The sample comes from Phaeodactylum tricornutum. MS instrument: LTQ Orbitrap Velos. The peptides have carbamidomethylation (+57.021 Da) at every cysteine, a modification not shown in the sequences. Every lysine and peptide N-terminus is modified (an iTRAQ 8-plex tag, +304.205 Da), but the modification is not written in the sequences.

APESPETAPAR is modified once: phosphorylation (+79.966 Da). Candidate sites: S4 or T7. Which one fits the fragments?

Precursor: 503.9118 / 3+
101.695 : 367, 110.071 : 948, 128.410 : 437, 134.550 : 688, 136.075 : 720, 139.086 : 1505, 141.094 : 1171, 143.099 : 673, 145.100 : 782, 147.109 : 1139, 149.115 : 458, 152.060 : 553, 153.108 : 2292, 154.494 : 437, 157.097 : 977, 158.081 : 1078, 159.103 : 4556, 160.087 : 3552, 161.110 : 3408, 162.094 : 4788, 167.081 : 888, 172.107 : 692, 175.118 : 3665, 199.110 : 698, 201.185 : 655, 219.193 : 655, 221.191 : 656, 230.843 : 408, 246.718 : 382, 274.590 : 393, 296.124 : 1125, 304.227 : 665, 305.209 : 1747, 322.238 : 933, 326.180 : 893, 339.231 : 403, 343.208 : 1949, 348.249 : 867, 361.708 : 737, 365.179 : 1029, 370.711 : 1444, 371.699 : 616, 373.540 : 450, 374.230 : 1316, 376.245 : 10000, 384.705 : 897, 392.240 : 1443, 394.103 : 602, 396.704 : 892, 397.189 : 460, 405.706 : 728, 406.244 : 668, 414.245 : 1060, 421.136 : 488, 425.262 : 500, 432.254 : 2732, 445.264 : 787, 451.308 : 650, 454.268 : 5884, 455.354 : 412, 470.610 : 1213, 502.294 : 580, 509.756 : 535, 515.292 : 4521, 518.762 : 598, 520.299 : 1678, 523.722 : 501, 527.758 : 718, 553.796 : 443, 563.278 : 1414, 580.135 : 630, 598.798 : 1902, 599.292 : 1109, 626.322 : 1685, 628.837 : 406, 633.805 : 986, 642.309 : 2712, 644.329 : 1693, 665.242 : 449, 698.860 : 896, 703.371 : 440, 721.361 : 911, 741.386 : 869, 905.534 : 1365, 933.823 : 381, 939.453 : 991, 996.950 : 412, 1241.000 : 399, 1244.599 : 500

For y5 at 515.292, y6 at 644.329 and y7 at 741.386, S4 gives a match and placement on T7 gives none. The site of modification is S4; the peptide is APES(ph)PETAPAR.

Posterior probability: 99%
Peak identities:
- 175.118: y1
- 343.208: y3
- 172.107: y3^2
- 414.245: y4
- 515.292: y5
- 644.329: y6
- 741.386: y7
- 376.245: b1
- 326.180: y3-NH3
- 199.110: y4-NH3^2
- 626.322: y6-H2O
- 405.706: y8-H3PO4^2
- 939.453: y9-H3PO4
- 348.249: a1
- 394.103: int PES(ph)
- 305.209: cleaved tag